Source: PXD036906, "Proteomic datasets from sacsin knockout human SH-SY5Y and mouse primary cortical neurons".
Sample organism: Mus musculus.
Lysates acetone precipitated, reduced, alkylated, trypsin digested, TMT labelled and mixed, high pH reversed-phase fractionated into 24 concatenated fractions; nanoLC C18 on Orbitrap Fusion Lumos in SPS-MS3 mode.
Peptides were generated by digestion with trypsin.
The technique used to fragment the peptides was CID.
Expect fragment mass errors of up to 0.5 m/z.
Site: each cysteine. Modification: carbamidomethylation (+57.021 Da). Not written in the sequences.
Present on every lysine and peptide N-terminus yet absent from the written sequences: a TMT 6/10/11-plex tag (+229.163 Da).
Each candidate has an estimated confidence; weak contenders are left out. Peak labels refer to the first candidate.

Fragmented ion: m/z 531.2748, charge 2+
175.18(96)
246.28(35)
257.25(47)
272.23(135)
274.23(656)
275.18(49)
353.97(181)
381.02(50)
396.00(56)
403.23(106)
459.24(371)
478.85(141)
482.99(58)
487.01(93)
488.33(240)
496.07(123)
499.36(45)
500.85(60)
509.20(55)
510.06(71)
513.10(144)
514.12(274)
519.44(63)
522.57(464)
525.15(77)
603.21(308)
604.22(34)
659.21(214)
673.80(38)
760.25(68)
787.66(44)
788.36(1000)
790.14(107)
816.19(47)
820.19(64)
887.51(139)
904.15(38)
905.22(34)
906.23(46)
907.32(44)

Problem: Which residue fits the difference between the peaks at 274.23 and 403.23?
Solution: Taking the difference yields 129.00, in agreement with glutamate (E), residue mass 129.04.

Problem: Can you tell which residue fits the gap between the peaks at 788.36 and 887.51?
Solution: Spacing 99.15 -> valine (V), residue mass 99.07.

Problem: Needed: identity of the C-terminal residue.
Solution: Arginine, i.e. R.

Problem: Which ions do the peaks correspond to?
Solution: 175.18 y1 +R; 274.23 y2 +V; 403.23 y3 +E; 603.21 y5 +AE; 459.24 b2 +ND; 659.21 b4 +AE; 788.36 b5 +E; 887.51 b6 +V; 257.25 y2-NH3; 522.57 p-H2O^2+; 604.22 y5 iso1

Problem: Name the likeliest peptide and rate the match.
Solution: NDAEEVR (very likely)

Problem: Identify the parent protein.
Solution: Protein phosphatase 1 regulatory inhibitor subunit 16B (Ppp1r16b, Q8VHQ3), residues 79 to 85.